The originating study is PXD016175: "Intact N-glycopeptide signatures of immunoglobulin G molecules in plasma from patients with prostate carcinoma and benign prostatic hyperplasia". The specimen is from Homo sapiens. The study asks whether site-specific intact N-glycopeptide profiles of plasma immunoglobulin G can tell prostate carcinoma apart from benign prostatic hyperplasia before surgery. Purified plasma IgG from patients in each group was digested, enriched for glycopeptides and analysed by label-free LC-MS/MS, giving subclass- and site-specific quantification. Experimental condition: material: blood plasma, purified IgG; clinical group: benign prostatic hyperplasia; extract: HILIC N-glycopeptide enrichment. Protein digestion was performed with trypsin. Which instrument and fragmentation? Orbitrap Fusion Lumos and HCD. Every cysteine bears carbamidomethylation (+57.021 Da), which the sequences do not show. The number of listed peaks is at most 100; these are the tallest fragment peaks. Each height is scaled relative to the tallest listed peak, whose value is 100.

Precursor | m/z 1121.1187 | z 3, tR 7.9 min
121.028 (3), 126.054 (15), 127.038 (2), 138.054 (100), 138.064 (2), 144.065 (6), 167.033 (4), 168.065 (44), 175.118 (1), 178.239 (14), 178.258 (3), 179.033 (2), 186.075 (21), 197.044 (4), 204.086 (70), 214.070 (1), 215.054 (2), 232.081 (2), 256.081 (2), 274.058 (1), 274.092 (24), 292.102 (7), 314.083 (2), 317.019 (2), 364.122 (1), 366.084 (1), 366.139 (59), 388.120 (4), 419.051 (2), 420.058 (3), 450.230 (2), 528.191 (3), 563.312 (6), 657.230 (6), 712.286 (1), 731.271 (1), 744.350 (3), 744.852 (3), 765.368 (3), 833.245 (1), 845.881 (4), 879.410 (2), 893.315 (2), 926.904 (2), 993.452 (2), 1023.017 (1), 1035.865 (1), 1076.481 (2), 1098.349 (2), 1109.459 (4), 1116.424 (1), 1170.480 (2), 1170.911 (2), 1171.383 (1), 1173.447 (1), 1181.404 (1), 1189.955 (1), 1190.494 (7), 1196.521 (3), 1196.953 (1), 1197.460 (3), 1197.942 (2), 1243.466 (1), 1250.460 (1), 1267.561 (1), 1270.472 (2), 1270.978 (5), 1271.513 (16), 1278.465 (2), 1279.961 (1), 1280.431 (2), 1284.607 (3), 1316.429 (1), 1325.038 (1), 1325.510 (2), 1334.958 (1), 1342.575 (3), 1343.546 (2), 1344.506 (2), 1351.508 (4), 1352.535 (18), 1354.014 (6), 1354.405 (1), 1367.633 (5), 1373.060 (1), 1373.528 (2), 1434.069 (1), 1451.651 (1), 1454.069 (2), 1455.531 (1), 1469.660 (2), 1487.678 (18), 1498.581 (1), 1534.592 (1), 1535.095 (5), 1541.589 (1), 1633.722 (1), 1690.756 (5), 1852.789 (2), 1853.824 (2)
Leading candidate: YKN[Glycan:HexNAc4Hex6NeuAc1]NSDISSTR selected as M+1
P(correct): 0.90
Chemical formula: C131H214N22O79
Calculated mass: 3359.3404 Da
Bonds covered: 6 of 10
Protein match: Immunoglobulin heavy constant mu (IGHM, P01871)
Observed mass: 3360.334 Da (M+1 peak)
Fragment annotation: ox HexNAc fragment (138.054); ox HexNAc fragment (144.065); ox HexNAc-2H2O (168.065); y1 (175.118); ox HexNAc-H2O (186.075); ox HexNAc (204.086); ox NeuAc-H2O (274.092); ox NeuAc (292.102); ox HexHexNAc (366.139); y4 (450.230); ox Hex2HexNAc (528.191); y5 (563.312); ox HexHexNAcNeuAc (657.230); Y1++ (744.350); Y1++ isotope (744.852); y7 (765.368); Y2++ (845.881); y8 (879.410); Y3++ (926.904); y9 (993.452); Y0 (1284.607); Y1 (1487.678); Y2 (1690.756)